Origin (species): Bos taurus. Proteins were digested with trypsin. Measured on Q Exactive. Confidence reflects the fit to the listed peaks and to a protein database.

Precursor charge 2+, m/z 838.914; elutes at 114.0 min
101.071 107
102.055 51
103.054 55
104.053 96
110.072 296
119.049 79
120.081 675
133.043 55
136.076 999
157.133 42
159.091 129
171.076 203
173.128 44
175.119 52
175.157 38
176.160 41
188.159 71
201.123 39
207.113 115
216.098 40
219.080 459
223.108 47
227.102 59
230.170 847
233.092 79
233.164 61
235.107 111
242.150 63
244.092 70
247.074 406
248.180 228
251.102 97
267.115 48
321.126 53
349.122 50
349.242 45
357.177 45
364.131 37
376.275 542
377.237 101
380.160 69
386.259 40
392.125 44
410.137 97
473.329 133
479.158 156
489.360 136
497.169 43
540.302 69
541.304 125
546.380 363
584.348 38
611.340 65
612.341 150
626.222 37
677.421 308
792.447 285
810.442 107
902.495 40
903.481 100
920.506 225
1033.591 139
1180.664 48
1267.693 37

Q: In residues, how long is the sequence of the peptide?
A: It has 12 residues.

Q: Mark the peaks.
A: 136.076 -> immonium Y, 230.170 -> intact tag, 120.081 -> immonium F, 376.275 -> y1, 219.080 -> a2, 247.074 -> b2, 546.380 -> y3, 677.421 -> y4, 792.447 -> y5, 920.506 -> y6, 479.158 -> b4-H2O, 1033.591 -> y7, 489.360 -> y2, 207.113 -> int(SF-CO), 235.107 -> int(SF), 101.071 -> immonium Q, 903.481 -> y6-NH3, 410.137 -> b3, 251.102 -> int(YS), 104.053 -> immonium M, 233.092 -> int(YS-H2O), 244.092 -> int(QD), 242.150 -> int(LQ), 1180.664 -> y8, 223.108 -> int(YS-CO), 357.177 -> int(LQD), 392.125 -> b3-H2O, 497.169 -> b4, 216.098 -> int(QD-CO), 902.495 -> y6-H2O, 1267.693 -> y9, 626.222 -> b5-H2O

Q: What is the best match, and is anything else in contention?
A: DMYSFLQDMGLK[TMT6plex]
Probability correct: 99%
Also possible: none

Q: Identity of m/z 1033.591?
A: m/z 1033.591, ion y7, the last 7 residues (LQDMGLK), charge 1+.

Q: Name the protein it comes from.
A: Alpha-2-macroglobulin (A2M, Q7SIH1), residues 667 to 678.

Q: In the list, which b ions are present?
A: b2, b3 and b4.